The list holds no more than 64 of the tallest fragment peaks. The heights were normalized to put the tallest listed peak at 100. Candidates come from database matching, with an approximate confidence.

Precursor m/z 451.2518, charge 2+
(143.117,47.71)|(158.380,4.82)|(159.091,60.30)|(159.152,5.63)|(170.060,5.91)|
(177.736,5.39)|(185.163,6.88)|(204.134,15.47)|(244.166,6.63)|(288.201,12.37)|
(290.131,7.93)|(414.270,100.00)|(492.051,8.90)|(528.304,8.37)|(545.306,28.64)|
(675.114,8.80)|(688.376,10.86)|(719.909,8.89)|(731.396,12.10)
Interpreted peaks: a2 143.117, imm W 159.091, y2 204.134, y4 414.270, y5 545.306, y6 731.396
Assignment: GLWMPLGK [near certain]
Elemental formula: C43H68N10O9S
Share of listed intensity explained: 72%
Backbone bonds with an ion: 4 of 7
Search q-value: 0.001
Protein match: Retinitis pigmentosa 9 protein (RP9, Q8TA86)
Species: Homo sapiens

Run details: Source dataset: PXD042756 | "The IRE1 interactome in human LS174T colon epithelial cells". Taxonomy: Homo sapiens. Proteolysis was carried out with trypsin. Measurements were performed with Q Exactive as the instrument. Processing: isotope clusters collapsed and converted to charge 1; other peaks left as measured.